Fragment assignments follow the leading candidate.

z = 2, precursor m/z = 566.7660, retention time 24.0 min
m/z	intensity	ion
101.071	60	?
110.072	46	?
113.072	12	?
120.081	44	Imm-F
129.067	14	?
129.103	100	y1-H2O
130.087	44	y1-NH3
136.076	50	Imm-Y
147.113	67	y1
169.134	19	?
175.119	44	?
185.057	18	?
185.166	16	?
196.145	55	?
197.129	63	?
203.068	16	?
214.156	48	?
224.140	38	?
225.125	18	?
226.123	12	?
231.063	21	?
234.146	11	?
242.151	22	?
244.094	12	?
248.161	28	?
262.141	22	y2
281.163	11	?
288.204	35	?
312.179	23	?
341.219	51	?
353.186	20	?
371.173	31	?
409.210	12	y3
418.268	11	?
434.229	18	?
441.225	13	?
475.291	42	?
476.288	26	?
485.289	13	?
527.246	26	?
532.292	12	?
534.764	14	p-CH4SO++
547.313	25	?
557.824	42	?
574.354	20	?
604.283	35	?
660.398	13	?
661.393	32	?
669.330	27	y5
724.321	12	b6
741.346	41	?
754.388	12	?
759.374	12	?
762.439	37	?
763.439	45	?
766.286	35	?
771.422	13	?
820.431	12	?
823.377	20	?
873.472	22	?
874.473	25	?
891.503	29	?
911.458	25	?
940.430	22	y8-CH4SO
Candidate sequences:
* KGMM[Oxidation]PYFDK 50%
* KGM[Oxidation]MPYFDK 50%
Localization is not certain.
Organism: Saccharomyces cerevisiae
Precursor neutral mass: 1131.517 Da
Probable second peptide in the scan: QLQTSVGGLTK/2 at m/z 566.32, with b2 242.151, y2 248.161, y4 418.268, y5 475.291, y7 661.393, y8 762.439

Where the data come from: Sample from Saccharomyces cerevisiae. Conditions of this sample: material: mitochondria; genotype: wild type; method: Orbitrap Exploris 480, DDA positive mode. Digestion of the proteins employed trypsin. Peptide fragmentation: HCD.